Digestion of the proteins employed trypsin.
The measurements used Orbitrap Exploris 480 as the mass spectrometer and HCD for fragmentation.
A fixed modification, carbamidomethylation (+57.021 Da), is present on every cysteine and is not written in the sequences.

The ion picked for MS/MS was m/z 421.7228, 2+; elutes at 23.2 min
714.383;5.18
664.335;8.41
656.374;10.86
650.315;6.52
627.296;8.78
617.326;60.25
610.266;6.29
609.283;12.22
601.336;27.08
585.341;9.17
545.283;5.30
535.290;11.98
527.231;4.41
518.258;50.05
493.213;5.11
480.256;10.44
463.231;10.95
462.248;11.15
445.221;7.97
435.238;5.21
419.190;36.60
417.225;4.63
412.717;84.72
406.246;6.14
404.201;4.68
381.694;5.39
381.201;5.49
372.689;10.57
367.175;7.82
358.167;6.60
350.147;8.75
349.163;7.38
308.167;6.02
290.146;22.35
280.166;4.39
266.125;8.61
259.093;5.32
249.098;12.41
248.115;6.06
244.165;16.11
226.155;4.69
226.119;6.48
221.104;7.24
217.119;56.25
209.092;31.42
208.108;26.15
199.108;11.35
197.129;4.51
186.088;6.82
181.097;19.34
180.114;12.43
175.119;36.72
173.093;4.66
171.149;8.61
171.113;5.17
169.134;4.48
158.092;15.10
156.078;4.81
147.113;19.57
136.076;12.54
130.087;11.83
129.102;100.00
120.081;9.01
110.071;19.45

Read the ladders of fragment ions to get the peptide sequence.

From precursor m/z 421.7228 and charge 2+, the neutral mass comes to 841.431 Da.

y series, C-terminal end first, starting from the mass of water plus a proton (19.018):
y1 175.119: +156.101 = R
y2 290.146: +115.027 = D
y3 419.190: +129.044 = E
y4 518.258: +99.068 = V
y5 617.326: +99.068 = V
y6 714.383: +97.057 = P
Remaining mass between the last y ion and MH+: 128.06 = Q

Match = QPVVEDR, mass (calc.) = 841.429 Da.

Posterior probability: 0.99
Fragment matches: {"y1": 175.119, "y2": 290.146, "y3": 419.190, "y4": 518.258, "y5": 617.326, "y6": 714.383, "b2": 226.119, "y1-NH3": 158.092, "b2-H2O": 208.108, "b2-NH3": 209.092, "b4-H2O": 406.246, "b5-H2O": 535.290, "b6-H2O": 650.315, "precursor-H2O++": 412.717, "PV-CO internal": 169.134, "PV internal": 197.129}